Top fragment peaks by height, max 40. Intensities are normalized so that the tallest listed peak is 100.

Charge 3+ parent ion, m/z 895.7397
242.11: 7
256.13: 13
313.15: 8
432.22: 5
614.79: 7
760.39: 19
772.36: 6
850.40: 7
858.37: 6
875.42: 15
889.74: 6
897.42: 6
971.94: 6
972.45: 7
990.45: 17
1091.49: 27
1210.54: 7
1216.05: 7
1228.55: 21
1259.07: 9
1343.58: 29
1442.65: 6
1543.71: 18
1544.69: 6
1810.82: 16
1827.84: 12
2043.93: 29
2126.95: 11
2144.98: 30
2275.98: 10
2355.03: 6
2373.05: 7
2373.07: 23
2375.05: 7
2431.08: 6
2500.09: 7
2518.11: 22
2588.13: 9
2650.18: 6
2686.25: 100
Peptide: PASGPMTTDQGVTVDHTDDSLQAGER (prob. 0.99)
Elemental formula: C108H173N33O45S | Theoretical neutral mass: 2684.1984 Da | Precursor error: -0.4 ppm | Intensity explained: 68% | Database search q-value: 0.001 | Taxon: Streptomyces rimosus | Specificity: one end was not made by the enzyme
Fragment assignments: 242.11 -> int(SGP), 256.13 -> b3+, 313.15 -> b4+, 432.22 -> y4+, 614.79 -> y11++, 760.39 -> y7+, 772.36 -> y14++, 850.40 -> y16++, 858.37 -> b9+, 875.42 -> y8+, 889.74 -> precursor-H2O+++, 971.94 -> y18++, 972.45 -> y9-H2O+, 990.45 -> y9+, 1091.49 -> y10+, 1210.54 -> y11-H2O+, 1228.55 -> y11+, 1259.07 -> y24++, 1343.58 -> y12+, 1442.65 -> y13+, 1543.71 -> y14+, 1827.84 -> y17+, 2043.93 -> y19+, 2126.95 -> y20-H2O+, 2144.98 -> y20+, 2275.98 -> y21+, 2355.03 -> y22-H2O+, 2373.07 -> y22+, 2500.09 -> y24-NH3+, 2588.13 -> y25+

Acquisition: Origin (species): Streptomyces rimosus subsp. rimosus. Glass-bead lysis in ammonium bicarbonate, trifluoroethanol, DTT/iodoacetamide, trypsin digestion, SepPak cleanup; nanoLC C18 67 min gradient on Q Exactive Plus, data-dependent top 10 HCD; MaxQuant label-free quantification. The sample: material: cells. Enzyme: trypsin. The peak lists were processed by MaxQuant, which moves fragments of known charge to their 1+ m/z.